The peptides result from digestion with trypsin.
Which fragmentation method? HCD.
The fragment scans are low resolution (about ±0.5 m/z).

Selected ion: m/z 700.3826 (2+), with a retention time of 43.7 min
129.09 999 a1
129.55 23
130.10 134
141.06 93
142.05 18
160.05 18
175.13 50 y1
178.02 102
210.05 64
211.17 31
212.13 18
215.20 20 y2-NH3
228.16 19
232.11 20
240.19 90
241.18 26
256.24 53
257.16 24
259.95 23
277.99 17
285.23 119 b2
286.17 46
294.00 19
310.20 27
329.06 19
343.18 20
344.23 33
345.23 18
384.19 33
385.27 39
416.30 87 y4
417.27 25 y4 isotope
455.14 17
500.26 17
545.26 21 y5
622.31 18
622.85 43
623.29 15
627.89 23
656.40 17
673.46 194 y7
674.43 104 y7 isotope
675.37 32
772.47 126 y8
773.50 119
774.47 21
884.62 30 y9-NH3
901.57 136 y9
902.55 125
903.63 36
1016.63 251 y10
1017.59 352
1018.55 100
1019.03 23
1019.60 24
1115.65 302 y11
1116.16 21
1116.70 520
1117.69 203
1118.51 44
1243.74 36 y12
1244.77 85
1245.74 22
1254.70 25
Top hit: (cam)-VKVDEVGAEALGR, probable, 85%
Formula: C59H102N18O21
Mass error: +2.8 ppm
Bond coverage: 9 of 12
Stretches of unproven order: G7-A8, A10-G12